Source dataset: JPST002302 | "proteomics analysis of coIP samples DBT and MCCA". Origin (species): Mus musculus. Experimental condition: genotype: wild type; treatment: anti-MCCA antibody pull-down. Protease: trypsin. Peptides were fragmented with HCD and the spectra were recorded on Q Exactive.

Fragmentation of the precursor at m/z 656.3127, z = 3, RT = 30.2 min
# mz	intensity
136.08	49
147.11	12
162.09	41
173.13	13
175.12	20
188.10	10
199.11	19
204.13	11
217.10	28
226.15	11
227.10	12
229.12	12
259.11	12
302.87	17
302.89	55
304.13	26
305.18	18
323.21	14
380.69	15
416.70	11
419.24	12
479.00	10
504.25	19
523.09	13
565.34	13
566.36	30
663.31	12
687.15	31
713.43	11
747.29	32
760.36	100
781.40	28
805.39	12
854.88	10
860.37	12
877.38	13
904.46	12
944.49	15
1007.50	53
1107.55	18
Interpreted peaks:
mz,ion
175.12,y1
419.24,y3
663.31,y5
760.36,y6
380.69,y6 2+
944.49,y8
1107.55,y9
229.12,b2
747.29,b6
860.37,b7
136.08,imm Y
Plausible peptides:
#1 VEM[Oxidation]ENQIYAIPEDIMR (confidence 99%)
Molecular formula: C84H135N21O29S2 | Organism: Mus musculus